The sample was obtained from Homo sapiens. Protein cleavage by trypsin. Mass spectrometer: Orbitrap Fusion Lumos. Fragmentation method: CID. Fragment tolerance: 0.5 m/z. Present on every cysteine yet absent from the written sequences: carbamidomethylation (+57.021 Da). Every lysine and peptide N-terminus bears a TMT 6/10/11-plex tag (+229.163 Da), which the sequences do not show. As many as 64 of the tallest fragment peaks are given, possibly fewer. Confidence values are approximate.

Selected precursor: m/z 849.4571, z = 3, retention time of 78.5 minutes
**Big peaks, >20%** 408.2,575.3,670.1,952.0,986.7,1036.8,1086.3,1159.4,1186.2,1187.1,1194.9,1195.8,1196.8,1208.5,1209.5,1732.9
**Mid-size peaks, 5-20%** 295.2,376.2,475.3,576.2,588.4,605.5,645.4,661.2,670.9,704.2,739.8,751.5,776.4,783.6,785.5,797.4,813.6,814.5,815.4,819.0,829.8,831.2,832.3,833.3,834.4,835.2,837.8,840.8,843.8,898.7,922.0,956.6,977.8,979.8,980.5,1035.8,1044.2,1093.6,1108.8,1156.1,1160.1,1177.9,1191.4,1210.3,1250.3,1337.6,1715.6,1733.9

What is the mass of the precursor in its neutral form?
2545.349 Da, i.e. (m/z − 1.00728) × 3.

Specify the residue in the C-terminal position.
Lysine, symbol K.

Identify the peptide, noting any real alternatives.
TEDEQFNDEKTYLVK
Probability correct: 0.99

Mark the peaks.
y1 376.2 | y2 475.3 | b3 575.3 | b3 iso1 576.2 | y3 588.4 | y7 2+ 670.1 | b4 704.2 | y14 3+ 739.8 | y4 751.5 | b5-NH3 815.4 | b5 832.3 | precursor-H2O 3+ 843.8 | b11 2+ 898.7 | y11 2+ 922.0 | y12 2+ 986.7 | b13 2+ 1036.8 | y13 2+ 1044.2 | b14 2+ 1086.3 | b7 1093.6 | y14 2+ 1108.8 | b8 1208.5 | b8 iso1 1209.5 | b9 1337.6

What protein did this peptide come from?
Calcium-binding protein 39 (CAB39, Q9Y376), residues 314 to 328.

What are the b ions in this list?
b3, b4, b5, b7, b8, b9, b11, b13 and b14.

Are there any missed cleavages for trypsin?
It contains 1, located after K10.